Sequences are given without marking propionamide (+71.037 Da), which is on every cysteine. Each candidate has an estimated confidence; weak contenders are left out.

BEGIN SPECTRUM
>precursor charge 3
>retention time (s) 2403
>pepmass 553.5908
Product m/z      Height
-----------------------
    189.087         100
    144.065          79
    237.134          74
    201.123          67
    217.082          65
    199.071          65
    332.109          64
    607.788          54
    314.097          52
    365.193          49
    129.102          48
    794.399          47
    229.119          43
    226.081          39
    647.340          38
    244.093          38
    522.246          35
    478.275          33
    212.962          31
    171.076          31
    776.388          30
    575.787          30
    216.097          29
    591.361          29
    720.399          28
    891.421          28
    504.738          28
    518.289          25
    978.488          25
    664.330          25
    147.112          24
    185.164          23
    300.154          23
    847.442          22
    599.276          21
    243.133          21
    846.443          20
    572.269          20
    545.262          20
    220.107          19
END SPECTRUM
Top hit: DTDLATTM(ox)FEAGKDK (very high, 99%)
Modified residues: oxidation on M8
Elemental formula: C69H111N17O28S
Theoretical neutral mass: 1657.7505 Da
Error: +0.0 ppm
Bonds covered: 8 of 14
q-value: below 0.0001
Source protein: PDZ domain-containing protein GIPC2 (GIPC2, Q1JQD4)
Residues: 262-276
Organism: Bos taurus
Order taken from the database: D1-T2, T6-M8, A11-D14
Identified fragments:
129.10 y(1)-H2O
147.11 y(1)
189.09 a(2)
199.07 b(2)-H2O
201.12 internal DL-CO
217.08 b(2)
229.12 internal DL
300.15 internal DLA
314.10 b(3)-H2O
332.11 b(3)
518.29 y(5)
572.27 y(10)^2
575.79 y(11)-CH4SO^2
607.79 y(11)^2
647.34 y(6)
664.33 y(12)^2
776.39 y(7)-H2O
794.40 y(7)
978.49 y(9)-CH4SO

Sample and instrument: Organism(s): Bos taurus. Recorded for this sample: strain: German Holstein; material: kidney cortex and medulla; medium: total mixed ration, 15% crude protein. The proteins were cleaved with trypsin. Mass spectrometer: Q Exactive HF.